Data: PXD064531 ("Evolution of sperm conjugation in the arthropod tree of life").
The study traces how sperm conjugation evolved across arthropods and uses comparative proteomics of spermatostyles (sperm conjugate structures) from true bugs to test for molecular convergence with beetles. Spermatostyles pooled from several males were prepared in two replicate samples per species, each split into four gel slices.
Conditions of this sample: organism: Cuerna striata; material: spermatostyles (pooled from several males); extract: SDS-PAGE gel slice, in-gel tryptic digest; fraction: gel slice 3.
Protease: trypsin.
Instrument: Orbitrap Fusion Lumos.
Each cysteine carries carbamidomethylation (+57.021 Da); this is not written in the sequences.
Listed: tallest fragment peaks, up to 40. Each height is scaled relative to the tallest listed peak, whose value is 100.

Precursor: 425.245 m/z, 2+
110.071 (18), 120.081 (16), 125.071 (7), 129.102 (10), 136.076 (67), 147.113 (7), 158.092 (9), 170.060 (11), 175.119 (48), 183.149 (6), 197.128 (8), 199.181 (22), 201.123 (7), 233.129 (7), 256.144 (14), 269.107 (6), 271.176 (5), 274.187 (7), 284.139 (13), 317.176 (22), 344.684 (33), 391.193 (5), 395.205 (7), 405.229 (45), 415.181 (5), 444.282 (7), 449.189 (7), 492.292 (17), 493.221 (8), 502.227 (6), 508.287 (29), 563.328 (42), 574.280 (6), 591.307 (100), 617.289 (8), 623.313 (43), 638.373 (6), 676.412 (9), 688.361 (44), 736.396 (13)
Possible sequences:
1. LLDLGYR (99%)
Chemical formula: C39H64N10O11
Share of listed intensity explained: 32%
Observed mass: 848.475 Da
Assigned peaks:
136.08 immonium Y
158.09 y1-NH3
175.12 y1
199.18 a2
395.21 y3
508.29 y4
623.31 y5
736.40 y6